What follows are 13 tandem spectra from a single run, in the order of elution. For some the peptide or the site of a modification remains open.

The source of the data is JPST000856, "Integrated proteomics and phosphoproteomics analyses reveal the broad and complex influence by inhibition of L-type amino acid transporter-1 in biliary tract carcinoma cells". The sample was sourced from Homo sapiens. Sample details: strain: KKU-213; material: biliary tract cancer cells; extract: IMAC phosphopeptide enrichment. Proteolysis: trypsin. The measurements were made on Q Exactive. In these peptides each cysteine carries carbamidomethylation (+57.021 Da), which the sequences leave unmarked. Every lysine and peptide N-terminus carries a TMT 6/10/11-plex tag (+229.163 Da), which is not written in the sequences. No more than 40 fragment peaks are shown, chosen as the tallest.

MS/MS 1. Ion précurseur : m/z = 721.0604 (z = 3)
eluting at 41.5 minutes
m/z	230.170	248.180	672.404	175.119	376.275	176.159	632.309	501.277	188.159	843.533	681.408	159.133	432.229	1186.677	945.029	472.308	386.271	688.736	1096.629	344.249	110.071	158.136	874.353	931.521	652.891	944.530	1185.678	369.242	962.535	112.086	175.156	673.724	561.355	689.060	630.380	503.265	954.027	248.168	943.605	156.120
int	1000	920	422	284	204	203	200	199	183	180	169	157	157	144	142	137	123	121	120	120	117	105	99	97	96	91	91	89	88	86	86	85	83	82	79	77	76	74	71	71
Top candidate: RKAEPYETS[+79.9663]QGK [70%]; alternatively RKAEPY[+79.9663]ETSQGK [10%]; alternatively RKAEPYET[+79.9663]SQGK [10%]
Too few site-determining ions to place the modification firmly.
Peak labels (best match): 376.275 [y1]; 561.355 [y3]; 386.271 [b1]; 943.605 [b4]; 472.308 [b4^2]; 630.380 [y4-98]; 112.086 [imm. R-17]; 230.170 [intact tag]

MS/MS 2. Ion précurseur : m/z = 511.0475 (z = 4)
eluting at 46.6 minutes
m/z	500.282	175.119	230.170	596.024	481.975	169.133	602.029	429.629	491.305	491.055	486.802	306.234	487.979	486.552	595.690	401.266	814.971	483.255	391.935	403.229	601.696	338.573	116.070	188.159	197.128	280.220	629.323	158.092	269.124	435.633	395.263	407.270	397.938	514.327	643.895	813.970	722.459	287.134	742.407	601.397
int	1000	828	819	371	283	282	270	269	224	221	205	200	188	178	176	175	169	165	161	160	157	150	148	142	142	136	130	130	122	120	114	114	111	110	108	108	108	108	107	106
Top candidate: KKSTS[+79.9663]LEPVER [45%]; alternatively KKS[+79.9663]TSLEPVER [35%]; alternatively KKST[+79.9663]SLEPVER [20%]
Too few site-determining ions to place the modification firmly.
Peak labels (best match): 175.119 [y1]; 403.229 [y3]; 500.282 [y4]; 629.323 [y5]; 742.407 [y6]; 158.092 [y1-17]; 287.134 [y2-17]; 483.255 [y4-17]; 601.397 [b5-98^2]; 722.459 [b7-98^2]; 486.552 [precursor-98^4]; 230.170 [intact tag]; 486.802 [precursor-98^4 13C]

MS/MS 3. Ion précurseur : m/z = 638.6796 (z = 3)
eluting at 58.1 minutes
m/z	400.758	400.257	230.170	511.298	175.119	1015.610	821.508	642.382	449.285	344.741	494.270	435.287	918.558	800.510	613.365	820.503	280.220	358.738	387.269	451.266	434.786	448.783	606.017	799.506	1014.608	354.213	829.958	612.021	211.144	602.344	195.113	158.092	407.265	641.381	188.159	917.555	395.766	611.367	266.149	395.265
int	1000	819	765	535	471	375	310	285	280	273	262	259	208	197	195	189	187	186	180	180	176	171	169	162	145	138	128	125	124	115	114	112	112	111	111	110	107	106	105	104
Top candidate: FQTGNKS[+79.9663]PEVLR [65%]; alternatively FQT[+79.9663]GNKSPEVLR [25%]
Too few site-determining ions to place the modification firmly.
Peak labels (best match): 175.119 [y1]; 387.269 [y3]; 613.365 [y5]; 158.092 [y1-17]; 602.344 [b7-98^2]; 606.017 [precursor-98^3]; 230.170 [intact tag]

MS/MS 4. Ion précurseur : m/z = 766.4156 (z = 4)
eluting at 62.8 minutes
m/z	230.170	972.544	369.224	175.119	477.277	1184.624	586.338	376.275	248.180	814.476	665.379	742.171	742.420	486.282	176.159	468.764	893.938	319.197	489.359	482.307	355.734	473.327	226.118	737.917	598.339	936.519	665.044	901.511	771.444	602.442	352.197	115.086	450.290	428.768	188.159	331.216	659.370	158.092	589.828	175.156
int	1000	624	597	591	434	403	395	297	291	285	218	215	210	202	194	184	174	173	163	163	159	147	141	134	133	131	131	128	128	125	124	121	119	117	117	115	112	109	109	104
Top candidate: RRVS[+79.9663]QDLEVEKPDASPTSLQLR [90%]
Cleavages seen: 6 of 21
Peak labels: 175.119 [y1]; 814.476 [y7]; 901.511 [y8]; 972.544 [y9]; 1184.624 [y11]; 771.444 [y12^2]; 158.092 [y1-17]; 355.734 [b4-98^2]; 477.277 [b6-98^2]; 598.339 [b8-98^2]; 230.170 [intact tag]

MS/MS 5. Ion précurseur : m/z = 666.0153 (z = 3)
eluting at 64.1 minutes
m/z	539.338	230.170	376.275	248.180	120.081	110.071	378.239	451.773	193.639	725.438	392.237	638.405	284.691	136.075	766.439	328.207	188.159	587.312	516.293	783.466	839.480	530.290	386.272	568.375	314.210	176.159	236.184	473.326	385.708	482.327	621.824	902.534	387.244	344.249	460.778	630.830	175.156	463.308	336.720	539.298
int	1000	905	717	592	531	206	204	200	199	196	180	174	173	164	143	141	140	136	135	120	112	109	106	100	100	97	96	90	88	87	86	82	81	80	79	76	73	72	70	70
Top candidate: RLS[+79.9663]SQFENSVYK [95%]; alternatively RLSS[+79.9663]QFENSVYK [5%]
Too few site-determining ions to place the modification firmly.
Cleavages seen: 6 of 11
Peak labels (best match): 376.275 [y1]; 539.338 [y2]; 638.405 [y3]; 725.438 [y4]; 839.480 [y5]; 386.272 [b1]; 193.639 [b1^2]; 482.327 [b2-17]; 568.375 [b3-98]; 284.691 [b3-98^2]; 328.207 [b4-98^2]; 783.466 [b5-98]; 392.237 [b5-98^2]; 530.290 [b7-98^2]; 587.312 [b8-98^2]; 630.830 [b9-98^2]; 120.081 [imm. F]; 136.075 [imm. Y]; 230.170 [intact tag]

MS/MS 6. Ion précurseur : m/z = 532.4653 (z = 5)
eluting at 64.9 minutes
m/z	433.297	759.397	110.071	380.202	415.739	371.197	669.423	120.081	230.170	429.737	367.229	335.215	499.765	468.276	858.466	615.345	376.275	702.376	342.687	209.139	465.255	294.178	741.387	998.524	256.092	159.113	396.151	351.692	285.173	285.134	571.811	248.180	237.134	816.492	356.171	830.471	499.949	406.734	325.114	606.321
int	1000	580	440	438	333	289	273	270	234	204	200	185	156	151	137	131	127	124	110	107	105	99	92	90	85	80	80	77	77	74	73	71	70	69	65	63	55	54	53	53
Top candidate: HTFSGVAS[+79.9663]VESSSGEAFHVGK [65%]; alternatively HTFSGVASVESSS[+79.9663]GEAFHVGK [25%]
Too few site-determining ions to place the modification firmly.
Peak labels (best match): 376.275 [y1]; 433.297 [y2]; 669.423 [y4]; 335.215 [y4^2]; 816.492 [y5]; 367.229 [b1]; 468.276 [b2]; 615.345 [b3]; 702.376 [b4]; 351.692 [b4^2]; 759.397 [b5]; 380.202 [b5^2]; 858.466 [b6]; 429.737 [b6^2]; 465.255 [b7^2]; 571.811 [y9-18^2]; 342.687 [b4-18^2]; 741.387 [b5-18]; 371.197 [b5-18^2]; 998.524 [b8-98]; 499.765 [b8-98^2]; 830.471 [a6]; 209.139 [int HV-28]; 237.134 [int HV]; 285.134 [int FH]; 356.171 [int AFH]; 110.071 [imm. H]; 120.081 [imm. F]; 230.170 [intact tag]

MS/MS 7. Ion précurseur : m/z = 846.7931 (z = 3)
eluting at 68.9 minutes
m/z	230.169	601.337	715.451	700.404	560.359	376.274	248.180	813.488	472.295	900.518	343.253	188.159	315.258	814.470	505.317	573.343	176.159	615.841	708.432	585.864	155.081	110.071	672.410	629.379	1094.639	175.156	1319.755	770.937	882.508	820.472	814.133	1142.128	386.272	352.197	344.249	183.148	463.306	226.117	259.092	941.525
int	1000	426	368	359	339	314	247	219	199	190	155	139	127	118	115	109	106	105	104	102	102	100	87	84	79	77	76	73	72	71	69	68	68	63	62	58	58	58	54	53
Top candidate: IEEVLSPEGSPSKS[+79.9663]PSK [85%]; alternatively IEEVLSPEGSPS[+79.9663]KSPSK [10%]
Too few site-determining ions to place the modification firmly.
Cleavages seen: 9 of 16
Peak labels (best match): 376.274 [y1]; 463.306 [y2]; 560.359 [y3]; 343.253 [b1]; 472.295 [b2]; 601.337 [b3]; 700.404 [b4]; 813.488 [b5]; 900.518 [b6]; 629.379 [y4-98]; 585.864 [y7-98^2]; 770.937 [y11-98^2]; 882.508 [b6-18]; 315.258 [a1]; 573.343 [a3]; 672.410 [a4]; 814.133 [precursor-98^3]; 259.092 [int EE]; 230.169 [intact tag]; 814.470 [precursor-98^3 13C]

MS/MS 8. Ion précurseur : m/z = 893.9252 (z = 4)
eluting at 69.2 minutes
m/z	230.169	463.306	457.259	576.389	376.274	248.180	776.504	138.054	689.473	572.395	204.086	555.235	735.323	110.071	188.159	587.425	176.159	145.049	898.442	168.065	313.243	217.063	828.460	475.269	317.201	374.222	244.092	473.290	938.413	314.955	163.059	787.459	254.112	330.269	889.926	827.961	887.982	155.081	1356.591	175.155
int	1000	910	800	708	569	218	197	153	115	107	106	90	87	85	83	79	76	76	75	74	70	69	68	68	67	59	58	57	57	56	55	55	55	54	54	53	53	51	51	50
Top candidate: SGT[+79.9663]PTQDEM[+15.9949]MDKPTSSSVDTM[+15.9949]SLLSK [45%]; alternatively SGT[+79.9663]PTQDEMM[+15.9949]DKPTSSSVDTM[+15.9949]SLLSK [35%]; alternatively SGT[+79.9663]PTQDEM[+15.9949]M[+15.9949]DKPTSSSVDTMSLLSK [5%]
Too few site-determining ions to place the modification firmly.
Peak labels (best match): 376.274 [y1]; 463.306 [y2]; 576.389 [y3]; 689.473 [y4]; 776.504 [y5]; 317.201 [b1]; 374.222 [b2]; 555.235 [b3]; 938.413 [b12^2]; 457.259 [b3-98]; 735.323 [b5-18]; 898.442 [b7-98]; 244.092 [int QD]; 473.290 [int DK]; 230.169 [intact tag]

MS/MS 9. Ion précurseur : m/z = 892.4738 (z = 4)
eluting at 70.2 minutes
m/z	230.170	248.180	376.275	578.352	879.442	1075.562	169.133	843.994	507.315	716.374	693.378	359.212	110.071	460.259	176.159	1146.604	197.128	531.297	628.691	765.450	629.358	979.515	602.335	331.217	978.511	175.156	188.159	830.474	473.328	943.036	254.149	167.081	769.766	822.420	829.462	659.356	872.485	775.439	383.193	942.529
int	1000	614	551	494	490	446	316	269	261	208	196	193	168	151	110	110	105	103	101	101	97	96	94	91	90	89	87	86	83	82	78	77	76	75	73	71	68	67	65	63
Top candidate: ETAAGGLTLKEERS[+79.9663]PQTLAPVGEDAMK [85%]; alternatively ETAAGGLT[+79.9663]LKEERSPQTLAPVGEDAMK [10%]
Too few site-determining ions to place the modification firmly.
Cleavages seen: 17 of 26
Peak labels (best match): 376.275 [y1]; 507.315 [y2]; 578.352 [y3]; 693.378 [y4]; 822.420 [y5]; 879.442 [y6]; 978.511 [y7]; 1075.562 [y8]; 1146.604 [y9]; 359.212 [b1]; 460.259 [b2]; 531.297 [b3]; 602.335 [b4]; 659.356 [b5]; 716.374 [b6]; 829.462 [b7]; 765.450 [b11^2]; 942.529 [b14-98^2]; 331.217 [a1]; 169.133 [int PV-28]; 197.128 [int PV]; 254.149 [int PVG]; 383.193 [int PVGE]; 230.170 [intact tag]; 943.036 [b14-98^2 13C]; 979.515 [y7 13C]

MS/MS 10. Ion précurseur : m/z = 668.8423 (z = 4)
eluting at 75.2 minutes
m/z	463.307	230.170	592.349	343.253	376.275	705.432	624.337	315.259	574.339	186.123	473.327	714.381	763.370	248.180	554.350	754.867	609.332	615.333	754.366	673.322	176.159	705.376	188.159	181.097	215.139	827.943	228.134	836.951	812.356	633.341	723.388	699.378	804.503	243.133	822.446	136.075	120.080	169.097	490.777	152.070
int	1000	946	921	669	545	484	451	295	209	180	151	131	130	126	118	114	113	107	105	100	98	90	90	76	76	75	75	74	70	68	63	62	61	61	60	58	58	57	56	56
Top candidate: LPNNS[+79.9663]SRPST[+79.9663]PTINVLESK [35%]; alternatively LPNNSS[+79.9663]RPST[+79.9663]PTINVLESK [20%]; alternatively LPNNS[+79.9663]SRPS[+79.9663]TPTINVLESK [10%]; alternatively LPNNS[+79.9663]SRPSTPT[+79.9663]INVLESK [10%]; alternatively anything else [25%]
Too few site-determining ions to place the modification firmly.
Peak labels (best match): 376.275 [y1]; 463.307 [y2]; 592.349 [y3]; 705.432 [y4]; 804.503 [y5]; 343.253 [b1]; 554.350 [b3]; 574.339 [y3-18]; 490.777 [b7-98^2]; 673.322 [b10-98^2]; 812.356 [b12-18^2]; 315.259 [a1]; 215.139 [int TI]; 228.134 [int IN]; 243.133 [int LE]; 230.170 [intact tag]

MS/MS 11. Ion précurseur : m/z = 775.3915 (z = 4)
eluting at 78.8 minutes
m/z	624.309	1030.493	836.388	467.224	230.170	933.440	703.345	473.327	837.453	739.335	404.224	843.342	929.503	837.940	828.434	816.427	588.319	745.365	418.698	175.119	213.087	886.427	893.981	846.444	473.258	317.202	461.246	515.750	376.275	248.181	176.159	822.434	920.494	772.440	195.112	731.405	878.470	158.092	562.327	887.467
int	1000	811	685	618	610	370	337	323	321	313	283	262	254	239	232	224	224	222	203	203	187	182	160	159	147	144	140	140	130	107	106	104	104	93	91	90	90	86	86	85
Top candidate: SS[+79.9663]STGNLLDKDDLAIPPPDYGAASR [45%]; alternatively SSS[+79.9663]TGNLLDKDDLAIPPPDYGAASR [40%]; alternatively SSST[+79.9663]GNLLDKDDLAIPPPDYGAASR [10%]
Too few site-determining ions to place the modification firmly.
Peak labels (best match): 175.119 [y1]; 404.224 [y4]; 461.246 [y5]; 624.309 [y6]; 739.335 [y7]; 836.388 [y8]; 418.698 [y8^2]; 933.440 [y9]; 467.224 [y9^2]; 1030.493 [y10]; 515.750 [y10^2]; 317.202 [b1]; 843.342 [b6]; 886.427 [b12^2]; 158.092 [y1-17]; 473.258 [b3-98]; 745.365 [b6-98]; 893.981 [b13-98^2]; 929.503 [b14-98^2]; 195.112 [int PP]; 213.087 [int PD]; 588.319 [int DKD]; 703.345 [int DKDD]; 230.170 [intact tag]

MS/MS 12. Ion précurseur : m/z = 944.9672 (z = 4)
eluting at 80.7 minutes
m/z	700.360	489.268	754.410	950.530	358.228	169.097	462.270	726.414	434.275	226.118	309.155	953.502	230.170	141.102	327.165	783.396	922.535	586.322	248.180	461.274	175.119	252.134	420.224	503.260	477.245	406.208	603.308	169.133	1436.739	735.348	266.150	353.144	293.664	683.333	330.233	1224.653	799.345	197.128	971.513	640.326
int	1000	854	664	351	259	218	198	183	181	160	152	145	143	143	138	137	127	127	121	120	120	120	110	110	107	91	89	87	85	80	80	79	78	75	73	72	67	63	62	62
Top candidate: GAMPPAPVPAGTPAPPGPATMM[+15.9949]PDGTLGLT[+79.9663]PPTTER [85%]; alternatively anything else [15%]
Cleavages seen: 8 of 35
Peak labels: 175.119 [y1]; 603.308 [y5]; 700.360 [y6]; 358.228 [b2]; 489.268 [b3]; 586.322 [b4]; 754.410 [b6]; 950.530 [b8]; 683.333 [y6-17]; 783.396 [y7-98]; 953.502 [y9-98]; 1224.653 [y12-98]; 1436.739 [y14-98]; 330.233 [a2]; 461.274 [a3]; 726.414 [a6]; 922.535 [a8]; 141.102 [int PA-28]; 169.097 [int PA]; 169.133 [int PV-28]; 197.128 [int PV]; 226.118 [int PAG]; 252.134 [int PPG]; 266.150 [int PPA]; 327.165 [int PAGT]; 420.224 [int PAPPG]; 462.270 [int PPAPV]; 230.170 [intact tag]

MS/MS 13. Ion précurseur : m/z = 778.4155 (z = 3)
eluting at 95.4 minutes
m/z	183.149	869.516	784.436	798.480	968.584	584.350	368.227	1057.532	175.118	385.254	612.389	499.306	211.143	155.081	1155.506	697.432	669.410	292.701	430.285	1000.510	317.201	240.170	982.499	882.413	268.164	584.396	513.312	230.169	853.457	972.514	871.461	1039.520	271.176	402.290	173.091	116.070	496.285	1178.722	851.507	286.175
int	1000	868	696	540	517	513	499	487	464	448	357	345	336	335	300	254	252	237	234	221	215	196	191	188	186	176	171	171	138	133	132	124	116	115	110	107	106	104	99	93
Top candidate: SIS[+79.9663]LGDSEGPIVATLAQPLR [99%]
Cleavages seen: 12 of 19
Peak labels: 175.118 [y1]; 385.254 [y3]; 513.312 [y4]; 584.350 [y5]; 697.432 [y6]; 798.480 [y7]; 869.516 [y8]; 968.584 [y9]; 1178.722 [y11]; 317.201 [b1]; 430.285 [b2]; 882.413 [b6]; 1155.506 [b9]; 271.176 [y2-17]; 368.227 [y3-17]; 496.285 [y4-17]; 851.507 [y8-18]; 499.306 [b3-98]; 612.389 [b4-98]; 669.410 [b5-98]; 784.436 [b6-98]; 871.461 [b7-98]; 1000.510 [b8-98]; 1057.532 [b9-98]; 402.290 [a2]; 155.081 [int GP]; 173.091 [int AT]; 183.149 [int PI-28]; 211.143 [int PI]; 268.164 [int GPI]; 286.175 [int ATL]; 230.169 [intact tag]